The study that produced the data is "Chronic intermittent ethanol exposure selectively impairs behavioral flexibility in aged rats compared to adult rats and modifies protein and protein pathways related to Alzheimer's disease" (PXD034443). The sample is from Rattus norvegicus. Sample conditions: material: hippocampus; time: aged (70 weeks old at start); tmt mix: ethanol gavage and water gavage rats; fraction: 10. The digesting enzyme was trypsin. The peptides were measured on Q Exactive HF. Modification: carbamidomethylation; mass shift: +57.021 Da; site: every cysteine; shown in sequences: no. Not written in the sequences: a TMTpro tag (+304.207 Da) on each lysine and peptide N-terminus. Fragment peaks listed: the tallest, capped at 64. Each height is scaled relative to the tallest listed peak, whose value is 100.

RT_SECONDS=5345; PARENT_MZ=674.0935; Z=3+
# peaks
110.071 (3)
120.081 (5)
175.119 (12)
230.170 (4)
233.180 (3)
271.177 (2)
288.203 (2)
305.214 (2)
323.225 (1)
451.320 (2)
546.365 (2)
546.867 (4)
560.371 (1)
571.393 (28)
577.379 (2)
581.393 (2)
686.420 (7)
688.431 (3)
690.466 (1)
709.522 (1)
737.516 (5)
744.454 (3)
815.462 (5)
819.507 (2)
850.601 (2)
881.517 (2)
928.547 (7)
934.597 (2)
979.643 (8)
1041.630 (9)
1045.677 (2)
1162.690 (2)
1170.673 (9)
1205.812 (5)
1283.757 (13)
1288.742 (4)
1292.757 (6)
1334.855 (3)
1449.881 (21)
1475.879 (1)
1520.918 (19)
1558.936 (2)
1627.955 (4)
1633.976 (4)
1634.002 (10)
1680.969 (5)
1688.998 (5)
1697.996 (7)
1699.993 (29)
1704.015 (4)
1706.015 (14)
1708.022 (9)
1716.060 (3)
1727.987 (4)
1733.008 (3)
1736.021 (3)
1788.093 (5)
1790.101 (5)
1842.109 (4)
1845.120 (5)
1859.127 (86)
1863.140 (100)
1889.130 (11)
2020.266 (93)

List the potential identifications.
KIELLEDALVLR
Est. probability: 99%

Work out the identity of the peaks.
mz,ion
175.119,y1
288.203,y2
571.393,y5
686.420,y6
815.462,y7
928.547,y8
1041.630,y9
1170.673,y10
1283.757,y11
737.516,b1
850.601,b2
979.643,b3
546.867,b4++
1205.812,b5
1334.855,b6
1449.881,b7
1520.918,b8
1634.002,b9
271.177,y2-NH3
709.522,a1
2020.266,precursor
305.214,tag ion

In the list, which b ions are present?
b1, b2, b3, b4, b5, b6, b7, b8 and b9.

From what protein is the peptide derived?
Synaptosomal-associated protein 47 (Snap47, Q6P6S0), residues 301 to 312.

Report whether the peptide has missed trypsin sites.
Yes; the enzyme missed 1, after K1.